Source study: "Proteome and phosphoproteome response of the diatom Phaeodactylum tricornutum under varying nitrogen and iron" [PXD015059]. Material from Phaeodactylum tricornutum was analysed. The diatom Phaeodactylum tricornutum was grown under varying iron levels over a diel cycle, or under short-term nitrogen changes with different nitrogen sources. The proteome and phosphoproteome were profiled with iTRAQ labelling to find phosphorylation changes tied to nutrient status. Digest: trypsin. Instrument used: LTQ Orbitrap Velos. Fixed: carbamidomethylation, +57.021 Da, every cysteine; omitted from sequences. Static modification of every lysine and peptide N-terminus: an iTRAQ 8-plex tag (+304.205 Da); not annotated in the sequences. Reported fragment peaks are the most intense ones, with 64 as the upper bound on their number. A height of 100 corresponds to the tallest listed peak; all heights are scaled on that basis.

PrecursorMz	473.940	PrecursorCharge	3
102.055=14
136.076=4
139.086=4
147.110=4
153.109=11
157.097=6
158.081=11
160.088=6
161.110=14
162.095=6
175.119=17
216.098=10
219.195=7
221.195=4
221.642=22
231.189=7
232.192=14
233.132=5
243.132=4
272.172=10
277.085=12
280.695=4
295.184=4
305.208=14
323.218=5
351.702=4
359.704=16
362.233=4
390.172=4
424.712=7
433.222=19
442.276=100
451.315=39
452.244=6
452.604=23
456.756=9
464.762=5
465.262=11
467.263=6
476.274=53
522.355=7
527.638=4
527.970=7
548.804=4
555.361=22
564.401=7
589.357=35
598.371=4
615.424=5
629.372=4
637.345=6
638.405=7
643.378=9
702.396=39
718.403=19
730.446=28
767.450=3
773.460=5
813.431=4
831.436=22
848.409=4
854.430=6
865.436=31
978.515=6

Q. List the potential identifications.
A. GNIEM[+15.9949]IPAVR
Confidence: very likely

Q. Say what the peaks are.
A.
| m/z | ion |
|---|---|
| 102.06 | Imm-E |
| 175.12 | y_1 |
| 221.64 | y_4^2+ |
| 243.13 | internal IE |
| 277.09 | internal EM[+15.9949] |
| 351.70 | y_6^2+ |
| 362.23 | b_1 |
| 442.28 | y_4 |
| 452.60 | precursor-CH4SO^3+ |
| 476.27 | b_2 |
| 555.36 | y_5 |
| 589.36 | b_3 |
| 702.40 | y_6 |
| 718.40 | b_4 |
| 813.43 | y_7-H2O |
| 831.44 | y_7 |
| 848.41 | b_5-NH3 |
| 865.44 | b_5 |
| 978.52 | b_6 |

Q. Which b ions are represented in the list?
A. b1, b2, b3, b4, b5 and b6.